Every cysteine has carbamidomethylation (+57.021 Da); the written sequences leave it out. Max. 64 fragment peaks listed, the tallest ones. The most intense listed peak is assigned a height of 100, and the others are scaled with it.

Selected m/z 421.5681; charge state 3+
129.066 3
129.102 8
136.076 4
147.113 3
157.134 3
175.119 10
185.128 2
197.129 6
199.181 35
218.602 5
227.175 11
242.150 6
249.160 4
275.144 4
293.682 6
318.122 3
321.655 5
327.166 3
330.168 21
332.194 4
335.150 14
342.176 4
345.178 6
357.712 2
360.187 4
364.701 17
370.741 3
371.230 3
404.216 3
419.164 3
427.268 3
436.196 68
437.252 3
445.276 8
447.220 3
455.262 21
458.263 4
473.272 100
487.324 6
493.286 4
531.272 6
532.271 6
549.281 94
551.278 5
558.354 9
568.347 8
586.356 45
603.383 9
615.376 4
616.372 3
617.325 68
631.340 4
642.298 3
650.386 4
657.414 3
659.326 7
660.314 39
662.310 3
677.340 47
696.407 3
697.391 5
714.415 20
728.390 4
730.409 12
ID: KSGSLLQLTCR (very high)
Modifications: only the fixed ones; Chemical formula: C52H95N17O17S; Calculated mass: 1261.6813 Da; Precursor error: +1.0 ppm; Backbone bonds with an ion: 7 of 10; Precursor neutral mass: 1261.682 Da; Stretches of unproven order: K1-S4
Labelled peaks: 175.119 [y(1)], 199.181 [int LL-CO], 218.602 [y(3)(2+)], 227.175 [int LL], 242.150 [int LQ], 275.144 [y(4)(2+)], 293.682 [b(6)(2+)], 318.122 [y(2)-NH3], 330.168 [y(5)-H2O(2+)], 332.194 [a(4)], 335.150 [y(2)], 342.176 [b(4)-H2O], 345.178 [int SGSL], 357.712 [b(7)(2+)], 360.187 [b(4)], 371.230 [int GSLL], 436.196 [y(3)], 445.276 [a(5)], 455.262 [b(5)-H2O], 473.272 [b(5)], 531.272 [y(4)-H2O], 549.281 [y(4)], 568.347 [b(6)-H2O], 586.356 [b(6)], 659.326 [y(5)-H2O], 660.314 [y(5)-NH3], 677.340 [y(5)], 696.407 [b(7)-H2O], 697.391 [b(7)-NH3], 714.415 [b(7)]

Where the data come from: Recorded for this sample: run type: standard. The fragmentation method was HCD. These are synthetic peptides, not a digest.